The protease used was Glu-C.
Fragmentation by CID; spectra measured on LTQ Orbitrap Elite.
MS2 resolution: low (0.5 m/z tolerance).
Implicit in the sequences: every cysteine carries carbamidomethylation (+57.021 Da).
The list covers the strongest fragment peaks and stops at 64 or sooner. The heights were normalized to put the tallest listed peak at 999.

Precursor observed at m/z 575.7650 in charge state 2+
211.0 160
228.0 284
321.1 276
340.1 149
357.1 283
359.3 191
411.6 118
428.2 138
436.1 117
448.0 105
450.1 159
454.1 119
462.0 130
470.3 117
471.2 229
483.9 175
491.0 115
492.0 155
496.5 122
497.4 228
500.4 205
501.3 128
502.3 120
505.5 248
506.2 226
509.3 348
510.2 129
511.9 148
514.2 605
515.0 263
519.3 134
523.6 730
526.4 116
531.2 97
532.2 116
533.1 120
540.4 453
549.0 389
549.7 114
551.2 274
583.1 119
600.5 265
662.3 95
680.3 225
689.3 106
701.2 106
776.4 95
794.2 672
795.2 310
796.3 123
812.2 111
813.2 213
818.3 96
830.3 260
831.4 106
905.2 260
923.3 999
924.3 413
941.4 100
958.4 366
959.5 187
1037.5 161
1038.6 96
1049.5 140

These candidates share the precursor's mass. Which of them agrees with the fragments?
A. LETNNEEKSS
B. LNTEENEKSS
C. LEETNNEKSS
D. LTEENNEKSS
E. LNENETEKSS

Selected: E, LNENETEKSS.

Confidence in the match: 0.99
Peak annotations: 321.1 [y(3)]; 450.1 [y(4)]; 551.2 [y(5)]; 680.3 [y(6)]; 794.2 [y(7)]; 923.3 [y(8)]; 1037.5 [y(9)]; 519.3 [y(9)^2]; 228.0 [b(2)]; 357.1 [b(3)]; 471.2 [b(4)]; 830.3 [b(7)]; 958.4 [b(8)]; 662.3 [y(6)-H2O]; 211.0 [b(2)-NH3]; 340.1 [b(3)-NH3]; 454.1 [b(4)-NH3]; 941.4 [b(8)-NH3]; 795.2 [y(7) M+1]; 831.4 [b(7) M+1]; 924.3 [y(8) M+1]; 959.5 [b(8) M+1]; 1038.6 [y(9) M+1]